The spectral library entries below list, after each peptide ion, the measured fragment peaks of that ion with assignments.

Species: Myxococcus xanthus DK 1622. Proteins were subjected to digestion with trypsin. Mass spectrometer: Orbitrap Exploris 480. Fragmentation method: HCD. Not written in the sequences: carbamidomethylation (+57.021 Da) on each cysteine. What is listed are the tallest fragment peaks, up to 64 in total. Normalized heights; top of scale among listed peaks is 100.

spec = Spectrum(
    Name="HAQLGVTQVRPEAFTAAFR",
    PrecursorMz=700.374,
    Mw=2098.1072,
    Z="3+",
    peak_mz=[268.1648, 272.1700, 286.1393, 311.1713, 319.1495, 330.1664, 337.1591, 341.6804, 426.2442, 443.2532, 450.2444, 470.2743, 554.2828, 554.7727, 575.8323, 591.2913, 603.8004, 604.3097, 611.3264, 618.3284, 624.3627, 624.8508, 629.3428, 630.3369, 653.3420, 653.8370, 658.3427, 671.3561, 672.3682, 682.3550, 688.6960, 691.8453, 694.3692, 696.3787, 698.3726, 731.2604, 731.9030, 746.3801, 747.3953, 757.4039, 762.3721, 796.4015, 818.4453, 825.4383, 826.4271, 835.4417, 843.3738, 844.4318, 846.4751, 854.4290, 857.4012, 881.9867, 906.9328, 907.4319, 911.4614, 912.4460, 937.4985, 938.5163, 946.0146, 957.5193, 974.4587, 981.5272, 1130.4969, 1317.5801],
    intensity=[10, 9, 19, 11, 17, 31, 13, 15, 10, 18, 10, 40, 11, 11, 14, 9, 15, 24, 11, 10, 47, 10, 51, 15, 17, 25, 12, 17, 19, 73, 9, 30, 29, 16, 11, 10, 15, 24, 41, 40, 33, 13, 9, 58, 10, 12, 9, 51, 11, 12, 34, 63, 15, 34, 23, 11, 12, 12, 100, 24, 14, 94, 13, 12],
    annotation=["", "", "", "", "b3-H2O", "", "b3", "", "", "", "b4", "", "", "", "", "", "", "", "", "", "", "", "", "", "", "", "", "", "", "", "", "", "b13(2+)", "", "", "", "", "", "y13(2+)", "", "", "", "b15(2+)", "y15(2+)", "", "b8", "", "", "", "", "", "y16(2+)", "", "", "", "y8", "y17-NH3(2+)", "", "y17(2+)", "", "", "y18(2+)", "", ""]
)
ID confidence: 98%

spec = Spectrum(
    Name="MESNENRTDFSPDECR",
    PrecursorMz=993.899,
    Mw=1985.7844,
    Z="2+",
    peak_mz=[318.1234, 335.1485, 464.1925, 659.2458, 676.2730, 698.8027, 746.2790, 763.3035, 855.3523, 861.3608, 863.8578, 910.3718, 929.4718, 948.9018, 971.8887, 976.3818, 978.8964, 984.9037, 985.3911, 1077.4227, 1126.4487, 1224.5007, 1311.5299, 1523.6001, 1535.2324, 1652.6654, 1653.6940],
    intensity=[6, 45, 90, 8, 15, 35, 9, 12, 6, 6, 54, 68, 7, 8, 12, 10, 10, 27, 100, 75, 14, 12, 15, 72, 6, 25, 13],
    annotation=["y2-NH3", "y2", "y3", "y5-NH3", "y5", "y11(2+)", "y6-NH3", "y6", "y14-NH3(2+)", "b7", "y14(2+)", "y7", "", "", "", "", "", "prec-H2O(2+)", "prec-NH3(2+)", "b9", "y9", "b10", "b11", "b13", "", "b14", ""]
)
ID confidence: 99%

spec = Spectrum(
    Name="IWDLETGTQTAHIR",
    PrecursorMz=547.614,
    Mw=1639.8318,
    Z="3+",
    peak_mz=[272.1757, 288.2035, 300.1707, 302.1125, 320.1617, 328.1873, 342.1971, 358.1617, 375.1689, 391.7470, 415.1972, 425.2677, 442.2417, 446.2740, 483.7617, 488.2533, 492.7667, 496.2999, 504.2502, 509.8100, 513.2792, 533.3059, 539.2751, 543.8102, 544.0575, 557.2862, 567.7920, 572.2755, 597.3475, 601.3395, 613.8290, 614.4044, 621.3528, 626.3638, 645.0342, 662.3369, 671.3428, 680.3277, 683.3836, 685.4321, 687.9138, 688.3934, 688.8782, 696.3681, 725.4048, 730.3853, 747.3920, 756.3735, 764.3790, 765.3967, 767.3947, 770.8901, 782.4797, 826.4561, 858.4437, 866.4717, 880.4426, 883.4733, 893.4897, 910.4801, 984.5228, 995.4717, 1025.5486, 1113.5574],
    intensity=[50, 16, 30, 26, 10, 26, 10, 13, 13, 41, 27, 18, 25, 9, 11, 23, 32, 21, 8, 9, 28, 23, 10, 32, 38, 17, 10, 11, 37, 17, 18, 13, 10, 14, 22, 17, 45, 14, 88, 15, 10, 21, 10, 49, 22, 16, 10, 12, 21, 9, 100, 20, 70, 16, 15, 34, 33, 50, 9, 9, 50, 28, 13, 22],
    annotation=["a2", "y2", "b2", "", "", "", "", "int. DLE", "", "", "b3", "", "y8(2+)", "", "y9-H2O(2+)", "", "y9(2+)", "y4", "", "", "", "", "", "", "", "y10(2+)", "", "", "y5", "", "y11(2+)", "", "", "", "", "y12-H2O(2+)", "y12(2+)", "", "", "", "", "", "", "", "y6", "", "", "", "y13(2+)", "", "", "", "", "y7", "", "", "", "y8", "", "", "y9", "", "", "y10"]
)
ID confidence: 90%